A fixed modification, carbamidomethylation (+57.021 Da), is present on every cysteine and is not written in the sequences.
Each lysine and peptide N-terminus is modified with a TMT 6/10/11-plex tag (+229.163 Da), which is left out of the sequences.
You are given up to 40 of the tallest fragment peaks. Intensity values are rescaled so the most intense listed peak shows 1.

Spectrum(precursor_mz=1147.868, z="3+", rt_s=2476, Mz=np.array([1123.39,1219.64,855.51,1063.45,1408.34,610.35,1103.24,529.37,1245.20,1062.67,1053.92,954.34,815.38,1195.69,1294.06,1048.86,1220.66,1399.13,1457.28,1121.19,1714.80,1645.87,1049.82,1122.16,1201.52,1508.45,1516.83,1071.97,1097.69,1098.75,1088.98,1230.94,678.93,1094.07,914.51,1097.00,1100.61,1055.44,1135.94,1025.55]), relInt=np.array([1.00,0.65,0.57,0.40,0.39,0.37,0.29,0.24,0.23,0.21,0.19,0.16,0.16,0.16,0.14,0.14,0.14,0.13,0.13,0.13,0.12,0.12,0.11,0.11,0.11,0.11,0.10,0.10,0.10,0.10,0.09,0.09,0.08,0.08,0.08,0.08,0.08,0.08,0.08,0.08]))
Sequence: VAEPGAEATSSTGEES[Phospho]GSEHPPAVPMHNK - likely, 70%; VAEPGAEATSSTGEESGS[Phospho]EHPPAVPMHNK - long shot, 15%; none of these - long shot, 15%
Localization is not certain.
Protein match: Ribosomal RNA processing protein 1 homolog B (RRP1B, Q14684)
Residues: 443-471
Protein's organism: Homo sapiens
Measured neutral mass: 3440.582 Da
Marked peaks for the leading candidate: 855.51 -> y5, 1025.55 -> y7, 1219.64 -> y9, 678.93 -> y10²⁺, 815.38 -> y13²⁺, 1457.28 -> y26²⁺, 529.37 -> b3, 1055.44 -> b9, 1516.83 -> b14, 1645.87 -> b15, 1508.45 -> y28-H3PO4²⁺, 1714.80 -> b16-H3PO4, 1063.45 -> b20-H3PO4²⁺, 1399.13 -> b26-H2O²⁺, 610.35 -> y9²⁺ or y3-NH3, 914.51 -> y15-H3PO4²⁺ or y24-H2O³⁺, 954.34 -> b8 or y6, 1195.69 -> b23-H3PO4²⁺ or y21-H3PO4²⁺, 1201.52 -> a11 or y9-H2O, 1294.06 -> b24²⁺ or b25-H3PO4²⁺, 1408.34 -> b26²⁺ or y26-H3PO4²⁺, 1220.66 -> y9 isotope

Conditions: The sample was prepared from Homo sapiens. Sample conditions: strain: HEK293T; material: cells; extract: phosphopeptide enrichment (Fe-NTA); fraction: 5. For digestion, trypsin was used. Acquisition: CID on Orbitrap Fusion Lumos. Fragments were measured at unit resolution, so match them within 0.5 m/z.